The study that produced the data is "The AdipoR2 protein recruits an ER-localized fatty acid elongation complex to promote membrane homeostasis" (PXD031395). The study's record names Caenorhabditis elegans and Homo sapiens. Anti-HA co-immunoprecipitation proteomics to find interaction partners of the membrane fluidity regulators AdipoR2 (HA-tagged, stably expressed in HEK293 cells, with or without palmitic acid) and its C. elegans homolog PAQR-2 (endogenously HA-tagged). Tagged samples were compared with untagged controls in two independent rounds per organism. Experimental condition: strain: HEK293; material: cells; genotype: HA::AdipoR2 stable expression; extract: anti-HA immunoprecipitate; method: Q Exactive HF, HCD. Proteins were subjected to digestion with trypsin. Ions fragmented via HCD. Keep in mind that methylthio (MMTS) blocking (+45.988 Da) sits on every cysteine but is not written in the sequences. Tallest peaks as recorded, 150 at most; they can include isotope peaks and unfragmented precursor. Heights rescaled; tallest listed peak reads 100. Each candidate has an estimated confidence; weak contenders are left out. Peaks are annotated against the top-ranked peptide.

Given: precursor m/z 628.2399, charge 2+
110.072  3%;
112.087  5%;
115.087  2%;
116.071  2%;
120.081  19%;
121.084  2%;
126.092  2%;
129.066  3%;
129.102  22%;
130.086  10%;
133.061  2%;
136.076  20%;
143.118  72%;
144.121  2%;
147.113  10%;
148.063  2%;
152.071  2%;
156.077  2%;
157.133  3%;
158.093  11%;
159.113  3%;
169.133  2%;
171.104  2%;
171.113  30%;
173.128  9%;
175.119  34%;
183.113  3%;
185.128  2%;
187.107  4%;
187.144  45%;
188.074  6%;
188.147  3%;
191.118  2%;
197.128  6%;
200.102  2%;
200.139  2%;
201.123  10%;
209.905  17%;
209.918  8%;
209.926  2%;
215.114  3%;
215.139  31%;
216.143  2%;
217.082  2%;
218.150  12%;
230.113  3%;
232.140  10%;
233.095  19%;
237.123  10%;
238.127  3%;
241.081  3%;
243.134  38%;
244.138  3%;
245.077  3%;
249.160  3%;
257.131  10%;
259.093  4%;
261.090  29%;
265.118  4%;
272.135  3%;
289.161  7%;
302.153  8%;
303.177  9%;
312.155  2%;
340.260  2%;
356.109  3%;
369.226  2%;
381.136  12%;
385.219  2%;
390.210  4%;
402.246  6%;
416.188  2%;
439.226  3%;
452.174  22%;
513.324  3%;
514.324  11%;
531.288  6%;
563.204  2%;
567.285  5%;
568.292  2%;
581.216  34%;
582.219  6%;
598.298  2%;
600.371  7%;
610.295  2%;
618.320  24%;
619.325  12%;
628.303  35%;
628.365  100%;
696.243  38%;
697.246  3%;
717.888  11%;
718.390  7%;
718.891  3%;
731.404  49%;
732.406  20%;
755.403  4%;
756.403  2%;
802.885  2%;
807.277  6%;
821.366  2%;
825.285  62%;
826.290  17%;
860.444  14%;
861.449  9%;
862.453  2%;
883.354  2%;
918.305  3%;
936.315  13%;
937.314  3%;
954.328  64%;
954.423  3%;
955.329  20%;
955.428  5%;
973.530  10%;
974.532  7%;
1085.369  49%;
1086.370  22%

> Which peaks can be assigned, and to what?
- y(1) +R, 175.12
- y(2) +G, 232.14
- y(3) +C, 381.14
- y(4) +A, 452.17
- y(5) +E, 581.22
- y(6) +D, 696.24
- y(7) +E, 825.29
- y(8) +E, 954.33
- y(9) +M, 1085.37
- b(2) +GI, 171.11
- b(3) +M, 302.15
- y(1)-17, 158.09
- y(2)-17, 215.11
- y(5)-18, 563.20
- y(7)-18, 807.28
- y(8)-18, 936.32
- a(2), 143.12
- int ED-28, 217.08
- int ME-28, 233.10
- int EE-18, 241.08
- int ED, 245.08
- int EE, 259.09
- int ME, 261.09
- imm. R-17, 112.09
- a(2)+i, 144.12
- y(5)+i, 582.22
- y(6)+i, 697.25
- y(7)+i, 826.29
- y(8)-18+i, 937.31
- y(8)+i, 955.33
- y(9)+i, 1086.37

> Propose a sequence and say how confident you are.
GIMEEDEACGR (firm, 99%)

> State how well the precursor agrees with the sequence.
Theory gives m/z 628.2412; the error is then -2.1 ppm.

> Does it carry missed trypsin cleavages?
None present.

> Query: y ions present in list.
y1, y2, y3, y4, y5, y6, y7, y8 and y9.

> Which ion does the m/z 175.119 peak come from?
m/z 175.119 is y(1): the last residue (R), charge 1+.